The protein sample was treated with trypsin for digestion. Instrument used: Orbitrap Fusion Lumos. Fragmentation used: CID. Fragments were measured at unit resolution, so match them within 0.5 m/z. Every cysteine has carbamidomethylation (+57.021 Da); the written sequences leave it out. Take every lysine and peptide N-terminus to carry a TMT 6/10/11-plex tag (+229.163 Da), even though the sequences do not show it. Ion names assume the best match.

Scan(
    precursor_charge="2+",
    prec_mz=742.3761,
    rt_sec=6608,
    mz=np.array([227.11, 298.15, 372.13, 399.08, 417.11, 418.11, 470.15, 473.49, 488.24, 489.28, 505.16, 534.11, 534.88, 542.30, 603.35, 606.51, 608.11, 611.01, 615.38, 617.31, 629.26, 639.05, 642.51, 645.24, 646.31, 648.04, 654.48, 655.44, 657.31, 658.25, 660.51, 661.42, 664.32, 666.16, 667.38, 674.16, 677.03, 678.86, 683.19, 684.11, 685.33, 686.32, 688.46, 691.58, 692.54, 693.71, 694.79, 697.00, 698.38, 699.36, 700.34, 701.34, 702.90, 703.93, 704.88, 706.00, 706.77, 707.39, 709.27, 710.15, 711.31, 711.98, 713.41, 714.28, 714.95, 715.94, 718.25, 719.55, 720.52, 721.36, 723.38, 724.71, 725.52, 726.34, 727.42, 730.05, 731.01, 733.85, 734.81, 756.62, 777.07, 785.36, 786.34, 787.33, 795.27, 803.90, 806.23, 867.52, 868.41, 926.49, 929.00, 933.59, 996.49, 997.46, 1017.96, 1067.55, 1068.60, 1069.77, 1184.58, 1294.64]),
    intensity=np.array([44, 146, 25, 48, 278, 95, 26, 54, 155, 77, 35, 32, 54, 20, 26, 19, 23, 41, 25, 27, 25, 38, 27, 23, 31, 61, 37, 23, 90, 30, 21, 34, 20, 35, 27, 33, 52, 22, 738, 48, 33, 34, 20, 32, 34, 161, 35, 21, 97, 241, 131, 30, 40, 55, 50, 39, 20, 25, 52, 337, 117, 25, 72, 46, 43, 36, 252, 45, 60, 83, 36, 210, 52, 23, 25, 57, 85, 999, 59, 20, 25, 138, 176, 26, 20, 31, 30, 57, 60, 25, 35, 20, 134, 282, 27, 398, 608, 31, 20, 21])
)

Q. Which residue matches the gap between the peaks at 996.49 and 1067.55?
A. Here the gap is 71.06, a match for alanine (A) with its residue mass of 71.04.

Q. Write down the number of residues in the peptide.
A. Residue count: 13.

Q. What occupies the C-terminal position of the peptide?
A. T, threonine.

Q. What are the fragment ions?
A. y4+ at 417.11, y4+ isotope at 418.11, y5+ at 488.24, a4+ at 542.30, y6+ at 617.31, b5+ at 699.36, b5+ isotope at 700.34, y8+ at 785.36, b7+ at 867.52, b8+ at 996.49, y10-H2O+ at 997.46, b9+ at 1067.55

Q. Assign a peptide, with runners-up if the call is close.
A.
#1 AAPTEPAEAPEAT (very strong)